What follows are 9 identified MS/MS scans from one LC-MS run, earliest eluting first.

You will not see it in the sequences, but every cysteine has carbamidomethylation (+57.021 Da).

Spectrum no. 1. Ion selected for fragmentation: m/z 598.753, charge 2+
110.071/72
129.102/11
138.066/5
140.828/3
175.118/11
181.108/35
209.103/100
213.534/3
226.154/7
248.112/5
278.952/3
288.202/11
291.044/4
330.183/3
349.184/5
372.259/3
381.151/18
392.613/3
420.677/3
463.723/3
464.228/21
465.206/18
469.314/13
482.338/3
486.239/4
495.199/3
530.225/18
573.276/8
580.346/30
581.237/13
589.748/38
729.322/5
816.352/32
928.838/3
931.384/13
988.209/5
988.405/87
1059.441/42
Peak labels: y1+ +R 175.118, y3+ +SS 349.184, y4+ +H 486.239, y5+ +S 573.276, y7+ +NE 816.352, y8+ +N[Deamidated] 931.384, y9+ +G 988.405, y10+ +A 1059.441, y10++ 530.225, b2+ +HA 209.103, b4+ +GN[Deamidated] 381.151, b5+ +N 495.199, b3-H2O+ 248.112, a2+ 181.108, prec-H2O++ 589.748, Imm-H 110.071
ID: HAGN[Deamidated]NESHSSR
Probability: 0.99
Formula: C45H69N19O20
Source protein: Phosphatidylserine synthase 1 (PTDSS1, P48651)
Organism: Homo sapiens

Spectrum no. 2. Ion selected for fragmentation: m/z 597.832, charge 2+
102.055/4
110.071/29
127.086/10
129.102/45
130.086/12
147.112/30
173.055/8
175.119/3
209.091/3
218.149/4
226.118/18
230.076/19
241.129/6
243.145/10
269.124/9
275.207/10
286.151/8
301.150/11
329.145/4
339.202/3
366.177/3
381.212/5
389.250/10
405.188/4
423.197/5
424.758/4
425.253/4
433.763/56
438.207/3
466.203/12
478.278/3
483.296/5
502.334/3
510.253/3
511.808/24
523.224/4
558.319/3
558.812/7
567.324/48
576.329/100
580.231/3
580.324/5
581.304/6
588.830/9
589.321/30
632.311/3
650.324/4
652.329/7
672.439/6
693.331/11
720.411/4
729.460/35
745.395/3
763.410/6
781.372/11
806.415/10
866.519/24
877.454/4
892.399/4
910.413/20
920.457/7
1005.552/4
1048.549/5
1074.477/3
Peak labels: y1+ +K 147.112, y2+ +K 275.207, y3+ +N 389.250, y4+ +I 502.334, y6+ +GL 672.439, y7+ +G 729.460, y8+ +H 866.519, y8++ 433.763, y9++ +V 483.296, y10++ +G 511.808, b1+ +[Carbamyl]-E 173.055, b2+ +G 230.076, b3+ +V 329.145, b4+ +H 466.203, b5+ +G 523.224, b7+ +GL 693.331, b8+ +I 806.415, b9+ +N 920.457, b10+ +K 1048.549, y1-H2O+ 129.102, y1-NH3+ 130.086, y8-NH3++ 425.253, a3+ 301.150, a4+ 438.207, prec-H2O++ 588.830, prec-NH3++ 589.321, NK internal 243.145, Imm-E 102.055, Imm-H 110.071
ID: [Carbamyl]-EGVHGGLINKK
Probability: 0.99
Formula: C51H87N17O16
Source protein: Profilin-1 (PFN1, P07737)
Organism: Homo sapiens

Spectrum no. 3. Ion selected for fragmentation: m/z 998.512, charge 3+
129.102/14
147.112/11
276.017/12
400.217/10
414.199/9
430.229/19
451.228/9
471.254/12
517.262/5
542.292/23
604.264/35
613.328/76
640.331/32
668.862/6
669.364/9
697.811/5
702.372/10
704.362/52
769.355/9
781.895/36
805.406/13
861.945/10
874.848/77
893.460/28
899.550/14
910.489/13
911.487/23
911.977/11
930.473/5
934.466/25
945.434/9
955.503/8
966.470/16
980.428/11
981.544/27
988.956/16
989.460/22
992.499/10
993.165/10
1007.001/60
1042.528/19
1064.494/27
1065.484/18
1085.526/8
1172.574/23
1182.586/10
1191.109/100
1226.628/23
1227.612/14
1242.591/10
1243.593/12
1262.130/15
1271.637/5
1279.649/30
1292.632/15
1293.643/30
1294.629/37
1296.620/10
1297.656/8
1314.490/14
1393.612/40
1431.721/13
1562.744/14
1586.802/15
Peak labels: y1+ +K 147.112, y4+ +PGE 430.229, y5+ +S 517.262, y12+ 1172.574, y13+ +V 1271.637, y16++ +PGH 781.895, y21++ 1007.001, y22++ +A 1042.528, y25++ +PTV 1191.109, y26++ +A 1226.628, y27++ +A 1262.130, y28++ +A 1297.656, b4+ 400.217, b5+ +A 471.254, b6+ +A 542.292, b7+ +A 613.328, b10+ +PTV 910.489, b11+ +A 981.544, b19++ 861.945, b20++ +V 911.487, y1-H2O+ 129.102, y25-NH3++ 1182.586, b10-NH3+ 893.460, prec-H2O+++ 992.499, PGPAQ internal 451.228
ID: KAEAAAAPTVAPGPAQPGHVSPTPATTSPGEK
Probability: 0.90
Formula: C130H209N37O44
Source protein: Numb-like protein (NUMBL, Q9Y6R0)
Organism: Homo sapiens

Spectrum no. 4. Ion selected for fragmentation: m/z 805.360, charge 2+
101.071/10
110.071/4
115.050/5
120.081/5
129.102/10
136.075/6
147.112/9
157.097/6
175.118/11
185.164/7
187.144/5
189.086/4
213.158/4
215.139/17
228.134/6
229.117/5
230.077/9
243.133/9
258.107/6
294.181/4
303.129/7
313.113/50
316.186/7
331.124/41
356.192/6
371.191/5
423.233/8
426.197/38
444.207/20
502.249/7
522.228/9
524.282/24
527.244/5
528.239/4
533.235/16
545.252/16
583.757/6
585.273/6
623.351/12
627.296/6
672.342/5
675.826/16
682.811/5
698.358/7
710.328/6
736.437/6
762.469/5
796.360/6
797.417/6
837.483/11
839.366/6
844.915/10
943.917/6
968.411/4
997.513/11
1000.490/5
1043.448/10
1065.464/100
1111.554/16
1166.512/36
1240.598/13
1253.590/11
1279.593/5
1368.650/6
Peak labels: y1+ +K 147.112, y2+ +F 294.181, y5+ +CQQ 710.328, y6+ +E 839.366, y7+ +E 968.411, y8+ +P 1065.464, y8++ 533.235, y9+ +T 1166.512, y9++ 583.757, y10+ +L 1279.593, b1+ +[Carbamyl]-A 115.050, b2+ +D 230.077, b3+ +T 331.124, b4+ +L 444.207, b5+ +T 545.252, y1-H2O+ 129.102, b3-H2O+ 313.113, b4-H2O+ 426.197, b5-H2O+ 527.244, a3+ 303.129, prec-H2O++ 796.360, TL-CO internal 187.144, TL internal 215.139, TLT internal 316.186, Imm-Q 101.071, Imm-F 120.081
ID: [Carbamyl]-ADTLTPEECQQFK
Probability: 0.99
Formula: C67H104N18O26S
Source protein: Septin-7 (SEPTIN7, Q16181)
Organism: Homo sapiens

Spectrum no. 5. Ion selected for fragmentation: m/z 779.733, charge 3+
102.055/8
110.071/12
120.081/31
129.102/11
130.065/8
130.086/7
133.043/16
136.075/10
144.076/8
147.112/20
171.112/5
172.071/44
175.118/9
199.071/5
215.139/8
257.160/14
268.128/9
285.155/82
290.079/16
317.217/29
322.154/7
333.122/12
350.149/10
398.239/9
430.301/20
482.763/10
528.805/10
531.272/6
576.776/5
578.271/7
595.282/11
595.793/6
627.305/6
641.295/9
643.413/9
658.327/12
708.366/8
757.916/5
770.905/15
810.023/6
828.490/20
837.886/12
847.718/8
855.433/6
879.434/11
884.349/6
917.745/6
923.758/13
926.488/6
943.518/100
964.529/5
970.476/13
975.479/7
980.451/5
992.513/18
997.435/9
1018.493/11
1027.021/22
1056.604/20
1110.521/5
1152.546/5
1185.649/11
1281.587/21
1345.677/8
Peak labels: y1+ +K 147.112, y3+ +GL 317.217, y4+ +I 430.301, y6+ +NV 643.413, y8+ +GQ 828.490, y9+ +N[Deamidated] 943.518, y10+ +I 1056.604, y10++ 528.805, y11+ +E 1185.649, y12+ +C 1345.677, y15++ +HNI 855.433, y17++ +TE 970.476, y18++ +L 1027.021, b2+ +NG 172.071, b3+ +L 285.155, b4+ +L 398.239, b8+ 879.434, b9+ +I 992.513, b10+ +C 1152.546, b10++ 576.776, b11+ +E 1281.587, b11++ 641.295, y1-H2O+ 129.102, y1-NH3+ 130.086, y9-NH3+ 926.488, b3-NH3+ 268.128, b9-NH3+ 975.479, a2+ 144.076, a3+ 257.160, GL internal 171.112, LT internal 215.139, CE internal 290.079, Imm-E 102.055, Imm-H 110.071, Imm-C(cam) 133.043
ID: NGLLTEHNICEIN[Deamidated]GQNVIGLK
Probability: 0.98
Formula: C99H165N29O34S
Source protein: Syntenin-1 (SDCBP, O00560)
Organism: Homo sapiens

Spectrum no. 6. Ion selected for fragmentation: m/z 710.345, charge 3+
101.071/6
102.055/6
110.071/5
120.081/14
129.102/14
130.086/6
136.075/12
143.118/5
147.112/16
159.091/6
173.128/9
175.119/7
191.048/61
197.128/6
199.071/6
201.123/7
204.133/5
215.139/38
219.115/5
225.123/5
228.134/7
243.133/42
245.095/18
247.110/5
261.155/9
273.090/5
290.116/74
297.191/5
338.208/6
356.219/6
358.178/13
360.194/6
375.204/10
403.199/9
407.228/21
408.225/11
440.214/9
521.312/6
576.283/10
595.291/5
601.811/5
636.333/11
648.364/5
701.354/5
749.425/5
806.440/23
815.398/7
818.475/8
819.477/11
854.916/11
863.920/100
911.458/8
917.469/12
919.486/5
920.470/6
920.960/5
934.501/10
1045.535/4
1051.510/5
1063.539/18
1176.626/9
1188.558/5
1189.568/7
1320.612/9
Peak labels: y1+ +K 147.112, y3+ +PY 407.228, y8+ 1051.510, y9+ +H 1188.558, y14++ 815.398, y15++ +P 863.920, y15+++ 576.283, y16++ +I 920.470, b1+ +[Carbamyl]-M[Oxidation] 191.048, b2+ +V 290.116, b3+ +I 403.199, y1-H2O+ 129.102, y1-NH3+ 130.086, y15-H2O++ 854.916, y16-H2O++ 911.458, a3+ 375.204, GGI internal 228.134, PGGID internal 440.214, Imm-Q 101.071, Imm-H 110.071, Imm-F 120.081, Imm-Y 136.075, y9+ isotope 1189.568
ID: [Carbamyl]-M[Oxidation]VIPGGIDVHTHFQMPYK
Probability: 0.90
Formula: C96H145N25O26S2
Source protein: Dihydropyrimidinase-related protein 3 (DPYSL3, Q14195)
Organism: Homo sapiens

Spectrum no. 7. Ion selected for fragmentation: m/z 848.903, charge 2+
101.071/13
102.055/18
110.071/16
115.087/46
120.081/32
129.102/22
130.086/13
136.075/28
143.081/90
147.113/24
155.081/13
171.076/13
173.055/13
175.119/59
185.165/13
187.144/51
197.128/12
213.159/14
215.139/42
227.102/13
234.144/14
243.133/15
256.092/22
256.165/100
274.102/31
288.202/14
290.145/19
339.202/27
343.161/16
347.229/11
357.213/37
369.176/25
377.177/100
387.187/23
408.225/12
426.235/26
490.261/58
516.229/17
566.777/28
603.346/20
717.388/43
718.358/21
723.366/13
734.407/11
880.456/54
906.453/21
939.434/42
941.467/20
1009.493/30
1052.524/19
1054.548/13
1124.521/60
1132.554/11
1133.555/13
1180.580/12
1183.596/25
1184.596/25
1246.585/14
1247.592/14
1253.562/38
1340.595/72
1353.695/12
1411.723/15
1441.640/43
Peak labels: y1+ +R 175.119, y2+ +D 290.145, y3+ +S 377.177, y4+ +L 490.261, y5+ +L 603.346, y6+ +N 717.388, y7+ +Y 880.456, y8+ +E 1009.493, y9+ +D 1124.521, y10+ +E 1253.562, y11+ +S 1340.595, y12+ +T 1441.640, b1+ +[Carbamyl]-V 143.081, b2+ +L 256.165, b3+ +T 357.213, b3-H2O+ 339.202, b4-H2O+ 426.235, a1+ 115.087, LT-CO internal 187.144, LT-H2O internal 197.128, LT internal 215.139, Imm-E 102.055, Imm-Y 136.075
ID: [Carbamyl]-VLTSEDEYNLLSDR
Probability: 0.99
Formula: C71H113N19O29
Source protein: Protein Niban 1 (NIBAN1, Q9BZQ8)
Organism: Homo sapiens

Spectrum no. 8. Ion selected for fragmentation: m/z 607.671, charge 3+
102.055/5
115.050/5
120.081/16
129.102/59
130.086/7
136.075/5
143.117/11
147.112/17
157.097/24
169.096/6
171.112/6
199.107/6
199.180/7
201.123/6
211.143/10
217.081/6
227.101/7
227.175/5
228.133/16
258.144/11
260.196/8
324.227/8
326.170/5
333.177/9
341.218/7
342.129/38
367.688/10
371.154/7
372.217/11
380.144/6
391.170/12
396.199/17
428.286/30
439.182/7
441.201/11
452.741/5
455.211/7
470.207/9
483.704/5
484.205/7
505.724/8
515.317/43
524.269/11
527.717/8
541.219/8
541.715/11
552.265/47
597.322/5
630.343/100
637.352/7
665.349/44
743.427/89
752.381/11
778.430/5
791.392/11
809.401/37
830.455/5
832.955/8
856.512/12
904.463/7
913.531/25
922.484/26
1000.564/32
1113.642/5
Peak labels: y1+ +K 147.112, y2+ +L 260.196, y4+ +PA 428.286, y5+ +S 515.317, y6+ +D 630.343, y7+ +L 743.427, y7++ 372.217, y8+ +L 856.512, y9+ +G 913.531, y10+ +S 1000.564, y11+ +L 1113.642, y16++ 832.955, b1+ +[Carbamyl]-L 157.097, y1-NH3+ 130.086, a1+ 129.102, GL-CO internal 143.117, PA internal 169.096, GL internal 171.112, PE-CO internal 199.107, LL-CO internal 199.180, LS internal 201.123, PL internal 211.143, PE internal 227.101, LL internal 227.175, LSG internal 258.144, PLL internal 324.227, DPL internal 326.170, PED internal 342.129, DSPA internal 371.154, PEDP internal 439.182, EDPL internal 455.211, PEDPL internal 552.265, PEDPLL internal 665.349, Imm-E 102.055
ID: [Carbamyl]-LPEDPLLSGLLDSPALK
Probability: 0.99
Formula: C82H137N19O27
Source protein: Fatty acid synthase (FASN, P49327)
Organism: Homo sapiens

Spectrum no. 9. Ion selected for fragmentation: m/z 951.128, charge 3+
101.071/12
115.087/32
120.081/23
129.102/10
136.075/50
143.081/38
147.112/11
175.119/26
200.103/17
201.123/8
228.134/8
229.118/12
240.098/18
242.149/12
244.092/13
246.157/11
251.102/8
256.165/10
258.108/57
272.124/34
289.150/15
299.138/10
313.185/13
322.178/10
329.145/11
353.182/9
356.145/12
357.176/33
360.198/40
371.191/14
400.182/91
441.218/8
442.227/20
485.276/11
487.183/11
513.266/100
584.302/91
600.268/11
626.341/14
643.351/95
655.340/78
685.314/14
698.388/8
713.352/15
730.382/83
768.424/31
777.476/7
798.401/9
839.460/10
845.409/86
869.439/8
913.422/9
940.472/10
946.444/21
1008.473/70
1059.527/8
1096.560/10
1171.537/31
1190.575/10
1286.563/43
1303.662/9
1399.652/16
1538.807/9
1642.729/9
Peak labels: y1+ +R 175.119, y2+ +A 246.157, y3+ +N 360.198, y6+ +PSV 643.351, y6++ 322.178, y7+ +S 730.382, y8+ +D 845.409, y9+ +Y 1008.473, y10+ +Y 1171.537, y11+ +D 1286.563, y12+ +L 1399.652, y14+ +NE 1642.729, b1+ +[Carbamyl]-V 143.081, b2+ +E 272.124, b3+ +Q 400.182, b4+ +I 513.266, b5+ +A 584.302, b6+ +A 655.340, b7+ +I 768.424, b8+ +A 839.460, b10+ +QE 1096.560, y7-NH3+ 713.352, a1+ 115.087, AQ internal 200.103, LD-CO internal 201.123, LN internal 228.134, LD internal 229.118, EQ-H2O internal 240.098, QI internal 242.149, NE internal 244.092, IAA internal 256.165, EQ internal 258.108, QIA internal 313.185, AQE internal 329.145, EQI-H2O internal 353.182, ELN internal 357.176, EQI internal 371.191, EQIA internal 442.227, Imm-Q 101.071, Imm-Y 136.075
ID: [Carbamyl]-VEQIAAIAQELNELDYYDSPSVNAR
Probability: 0.99
Formula: C123H191N33O45
Source protein: Alpha-actinin-1 (ACTN1, P12814)
Organism: Homo sapiens

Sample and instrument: organism=Homo sapiens. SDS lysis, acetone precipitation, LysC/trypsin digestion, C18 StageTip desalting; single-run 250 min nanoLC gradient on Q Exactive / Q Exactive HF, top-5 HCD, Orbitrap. The sample: material: cell line; strain: 59M. The protease used was trypsin. Peptides were fragmented with HCD.